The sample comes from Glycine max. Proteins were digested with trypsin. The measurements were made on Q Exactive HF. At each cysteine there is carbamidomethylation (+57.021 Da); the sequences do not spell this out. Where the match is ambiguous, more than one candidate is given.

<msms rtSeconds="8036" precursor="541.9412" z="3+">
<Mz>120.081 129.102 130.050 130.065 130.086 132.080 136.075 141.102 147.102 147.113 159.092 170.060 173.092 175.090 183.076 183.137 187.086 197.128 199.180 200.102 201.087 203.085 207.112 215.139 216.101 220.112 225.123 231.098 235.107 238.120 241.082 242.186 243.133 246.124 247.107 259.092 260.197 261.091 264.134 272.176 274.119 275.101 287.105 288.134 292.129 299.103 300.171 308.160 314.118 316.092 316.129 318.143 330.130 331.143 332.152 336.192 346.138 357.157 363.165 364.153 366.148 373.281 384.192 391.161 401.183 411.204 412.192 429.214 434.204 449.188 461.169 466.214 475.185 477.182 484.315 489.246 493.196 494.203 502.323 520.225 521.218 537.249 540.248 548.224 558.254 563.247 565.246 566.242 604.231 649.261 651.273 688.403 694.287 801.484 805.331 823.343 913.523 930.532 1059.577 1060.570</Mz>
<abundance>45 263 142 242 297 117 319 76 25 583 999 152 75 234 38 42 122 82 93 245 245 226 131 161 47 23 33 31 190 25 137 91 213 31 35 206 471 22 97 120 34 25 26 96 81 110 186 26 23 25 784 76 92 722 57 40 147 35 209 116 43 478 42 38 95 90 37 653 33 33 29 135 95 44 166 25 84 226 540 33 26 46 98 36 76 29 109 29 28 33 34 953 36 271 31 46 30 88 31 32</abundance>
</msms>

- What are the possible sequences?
  - MAQYAEELWELLK, probability 99%

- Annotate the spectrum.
  159.09 → imm(W)
688.40 → y5
316.13 → internal-WE
331.14 → b3
429.21 → internal-ELW
147.11 → y1
502.32 → y4
373.28 → y3
260.20 → y2
136.08 → imm(Y)
130.09 → y1-NH3
801.48 → y6
129.10 → y1-H2O
201.09 → internal-AE
200.10 → internal-AQ
175.09 → a2
203.09 → b2
494.20 → b4
243.13 → internal-EL
363.17 → internal-AQY
259.09 → internal-EE
235.11 → internal-YA
300.17 → internal-LW
484.32 → y4-H2O
215.14 → internal-EL-CO
346.14 → internal-YAE-H2O
241.08 → internal-EE-H2O
466.21 → a4
207.11 → internal-YA-CO
272.18 → internal-LW-CO
364.15 → internal-YAE
565.25 → b5
264.13 → internal-QY-CO
288.13 → internal-WE-CO
330.13 → internal-AEE
242.19 → y2-H2O
411.20 → internal-ELW-H2O
930.53 → y7
493.20 → internal-YAEE
292.13 → internal-QY
558.25 → internal-EELW
173.09 → internal-AE-CO
537.25 → a5
477.18 → b4-NH3
336.19 → y5-NH3^2+
183.08 → internal-AE-H2O
694.29 → b6
434.20 → internal-AQYA
225.12 → internal-EL-H2O
231.10 → internal-EE-CO
1059.58 → y8
314.12 → b3-NH3